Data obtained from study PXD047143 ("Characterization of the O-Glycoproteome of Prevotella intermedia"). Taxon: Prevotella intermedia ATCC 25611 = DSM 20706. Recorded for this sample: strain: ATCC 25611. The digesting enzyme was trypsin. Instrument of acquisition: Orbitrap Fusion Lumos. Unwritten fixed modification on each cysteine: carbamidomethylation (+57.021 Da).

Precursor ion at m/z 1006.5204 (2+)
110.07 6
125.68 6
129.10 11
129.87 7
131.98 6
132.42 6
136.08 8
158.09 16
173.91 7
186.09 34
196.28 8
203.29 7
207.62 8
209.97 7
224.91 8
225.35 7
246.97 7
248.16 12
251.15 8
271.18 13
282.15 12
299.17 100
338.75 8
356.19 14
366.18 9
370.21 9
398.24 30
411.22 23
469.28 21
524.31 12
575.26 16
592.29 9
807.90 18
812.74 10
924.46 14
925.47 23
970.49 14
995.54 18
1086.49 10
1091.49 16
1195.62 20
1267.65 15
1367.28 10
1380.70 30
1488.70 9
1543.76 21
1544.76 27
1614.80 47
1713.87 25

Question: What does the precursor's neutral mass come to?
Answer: From (m/z − 1.00728) × 2 we get 2011.026 Da.

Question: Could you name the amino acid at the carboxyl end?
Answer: K (lysine).

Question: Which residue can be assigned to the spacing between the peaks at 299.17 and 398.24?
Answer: The residue mass of valine (V) is 99.07, which matches the gap of 99.07.

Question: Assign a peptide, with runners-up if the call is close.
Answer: NALVAYNAAEEKDVLYTK
Confidence: 0.99

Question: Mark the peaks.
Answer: 299.17: b3+; 1614.80: y14+; 186.09: b2+; 398.24: b4+; 1380.70: y12+; 1544.76: y13+ isotope; 1713.87: y15+; 411.22: y3+; 1543.76: y13+; 469.28: b5+; 1195.62: y10+; 995.54: y8+; 807.90: y14++; 158.09: a2+; 924.46: b17-H2O++; 271.18: a3+; 248.16: y2+; 524.31: y4+; 282.15: b3-NH3+; 129.10: y1-H2O+; 136.08: Y immonium

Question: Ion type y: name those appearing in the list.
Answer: y2, y3, y4, y8, y10, y12, y13, y14 and y15.

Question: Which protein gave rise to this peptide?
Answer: Efflux transporter outer membrane subunit (D2S45_00540, A0A3R8G7R4), residues 379 to 396; the same sequence is also encoded elsewhere (other genes: 13).

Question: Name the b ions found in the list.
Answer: b2, b3, b4 and b5.